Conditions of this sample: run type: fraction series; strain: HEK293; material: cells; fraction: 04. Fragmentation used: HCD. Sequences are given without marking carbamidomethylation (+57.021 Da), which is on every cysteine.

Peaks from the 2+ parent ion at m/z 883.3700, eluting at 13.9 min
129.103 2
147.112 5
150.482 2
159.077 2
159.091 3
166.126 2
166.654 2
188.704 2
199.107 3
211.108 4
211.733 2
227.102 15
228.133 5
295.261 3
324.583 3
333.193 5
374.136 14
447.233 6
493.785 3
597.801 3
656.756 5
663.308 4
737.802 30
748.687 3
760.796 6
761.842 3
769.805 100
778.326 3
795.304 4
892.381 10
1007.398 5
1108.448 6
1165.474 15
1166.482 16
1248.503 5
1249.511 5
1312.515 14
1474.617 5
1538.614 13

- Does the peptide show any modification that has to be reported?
  Yes - oxidation on M5.

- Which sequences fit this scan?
  LNPEM[Oxidation]GTDNDSENWK (99%)

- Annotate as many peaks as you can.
  147.112 (y1), 333.193 (y2), 447.233 (y3), 663.308 (y5), 778.326 (y6), 892.381 (y7), 1007.398 (y8), 1108.448 (y9), 1165.474 (y10), 1312.515 (y11), 656.756 (y11(2+)), 1538.614 (y13), 769.805 (y13(2+)), 228.133 (b2), 129.103 (y1-H2O), 1248.503 (y11-CH4SO), 737.802 (y13-CH4SO(2+)), 760.796 (y13-H2O(2+)), 211.108 (b2-NH3), 159.077 (int. GT), 199.107 (int. PE-CO), 227.102 (int. PE), 374.136 (int. PEM[Oxidation]), 159.091 (immonium W), 1166.482 (y10+i), 1249.511 (y11-CH4SO+i)

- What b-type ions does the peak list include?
  b2.

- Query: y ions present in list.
  y1, y2, y3, y5, y6, y7, y8, y9, y10, y11 and y13.